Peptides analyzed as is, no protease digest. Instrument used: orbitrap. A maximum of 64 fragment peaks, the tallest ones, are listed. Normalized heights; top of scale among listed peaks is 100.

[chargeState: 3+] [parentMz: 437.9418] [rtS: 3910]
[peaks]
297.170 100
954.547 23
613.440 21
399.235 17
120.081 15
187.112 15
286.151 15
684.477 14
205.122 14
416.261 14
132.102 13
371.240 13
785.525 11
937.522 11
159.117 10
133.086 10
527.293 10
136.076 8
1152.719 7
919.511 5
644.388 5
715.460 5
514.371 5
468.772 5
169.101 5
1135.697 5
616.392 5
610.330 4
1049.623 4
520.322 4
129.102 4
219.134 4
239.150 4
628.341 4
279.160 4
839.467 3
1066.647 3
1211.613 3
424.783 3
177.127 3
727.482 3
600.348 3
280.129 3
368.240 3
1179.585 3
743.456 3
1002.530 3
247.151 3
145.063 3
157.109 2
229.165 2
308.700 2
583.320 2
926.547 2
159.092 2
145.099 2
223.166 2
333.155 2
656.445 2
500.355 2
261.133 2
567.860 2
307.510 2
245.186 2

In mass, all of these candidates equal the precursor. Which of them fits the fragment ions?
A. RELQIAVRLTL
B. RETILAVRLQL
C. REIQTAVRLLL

Which one? C, REIQTAVRLLL. A count of matched b and y ions gives 5 for A, 2 for B and 11 for C.

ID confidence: 0.99
Annotation: 954.547 is b8 | 613.440 is y5 | 399.235 is b3 | 286.151 is b2 | 684.477 is y6 | 132.102 is y1 | 371.240 is a3 | 785.525 is y7 | 937.522 is b8-NH3 | 527.293 is b4 | 514.371 is y4 | 468.772 is b8-H2O(2+) | 610.330 is b5-H2O | 1049.623 is b9-H2O | 628.341 is b5 | 600.348 is a5 | 926.547 is a8 | 245.186 is y2